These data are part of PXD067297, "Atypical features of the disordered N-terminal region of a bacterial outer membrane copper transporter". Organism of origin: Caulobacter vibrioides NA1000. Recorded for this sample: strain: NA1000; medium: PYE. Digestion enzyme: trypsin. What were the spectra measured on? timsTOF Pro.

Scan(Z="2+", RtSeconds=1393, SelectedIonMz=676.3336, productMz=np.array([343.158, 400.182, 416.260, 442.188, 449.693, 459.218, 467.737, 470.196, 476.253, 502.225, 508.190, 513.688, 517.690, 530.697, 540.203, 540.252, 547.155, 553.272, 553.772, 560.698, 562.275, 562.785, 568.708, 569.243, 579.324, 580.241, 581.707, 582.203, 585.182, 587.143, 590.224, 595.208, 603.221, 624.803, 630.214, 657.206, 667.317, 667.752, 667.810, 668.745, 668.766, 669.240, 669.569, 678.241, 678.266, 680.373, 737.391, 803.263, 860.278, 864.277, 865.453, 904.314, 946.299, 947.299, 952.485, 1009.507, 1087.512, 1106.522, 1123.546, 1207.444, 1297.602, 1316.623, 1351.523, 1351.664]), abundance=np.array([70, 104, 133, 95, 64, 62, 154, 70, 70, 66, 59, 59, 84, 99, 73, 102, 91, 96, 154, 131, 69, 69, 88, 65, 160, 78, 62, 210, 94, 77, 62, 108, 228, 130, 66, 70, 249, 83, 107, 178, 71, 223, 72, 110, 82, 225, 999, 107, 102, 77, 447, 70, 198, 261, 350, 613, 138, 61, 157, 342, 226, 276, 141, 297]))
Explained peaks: 343.158 is b_3 | 400.182 is b_4 | 416.260 is y_3 | 467.737 is y_8-H2O++ | 553.272 is y_10-H2O++ | 562.275 is y_10++ | 579.324 is y_4 | 667.317 is precursor-H2O++ | 667.810 is precursor-NH3++ | 680.373 is y_5 | 737.391 is y_6 | 865.453 is y_7 | 952.485 is y_8 | 1009.507 is y_9 | 1106.522 is y_10-NH3 | 1123.546 is y_10 | 1351.664 is precursor
Best hit: DLNGSQGTYQLR
ID confidence: very strong
Modifications: none
Formula: C56H90N18O21
Intensity explained: 44%
Protein match: Flagellar FliL protein (fliL, B8GXB6)
Observed mass: 1350.653 Da
Termini: one end was not made by the enzyme
Order not shown by the fragments: D1-L2, Q10-R12